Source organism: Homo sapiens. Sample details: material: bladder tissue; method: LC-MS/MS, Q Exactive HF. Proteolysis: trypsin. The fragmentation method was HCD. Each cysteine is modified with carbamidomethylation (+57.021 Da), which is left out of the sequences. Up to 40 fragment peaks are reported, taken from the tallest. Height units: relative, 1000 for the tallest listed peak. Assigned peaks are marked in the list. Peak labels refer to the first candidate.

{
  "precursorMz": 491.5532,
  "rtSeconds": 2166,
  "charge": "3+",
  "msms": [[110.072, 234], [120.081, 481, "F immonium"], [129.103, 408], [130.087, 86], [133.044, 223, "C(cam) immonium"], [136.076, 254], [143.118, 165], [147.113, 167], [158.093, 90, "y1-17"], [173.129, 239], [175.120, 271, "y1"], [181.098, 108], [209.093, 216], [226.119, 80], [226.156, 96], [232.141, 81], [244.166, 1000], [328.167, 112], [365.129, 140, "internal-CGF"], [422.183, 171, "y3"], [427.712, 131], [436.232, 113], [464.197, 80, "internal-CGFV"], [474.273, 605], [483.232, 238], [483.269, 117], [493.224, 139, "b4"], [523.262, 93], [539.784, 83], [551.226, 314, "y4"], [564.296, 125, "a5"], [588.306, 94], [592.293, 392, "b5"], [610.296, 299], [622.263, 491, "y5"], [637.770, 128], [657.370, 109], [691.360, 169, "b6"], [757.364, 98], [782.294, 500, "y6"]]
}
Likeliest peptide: KCGFVVCAECSR, very strong, 99%
PTMs: only the fixed ones | Error: +0.5 ppm | Share of listed intensity explained: 40% | Backbone bonds with an ion: 7 of 11 | Protein: Pleckstrin homology domain-containing family F member 1 (PLEKHF1, Q96S99) | Protein positions: 177-188 | Taxon: Homo sapiens | Neutral mass: 1471.638 Da | Residues whose order the peaks leave open: K1-F4, C10-S11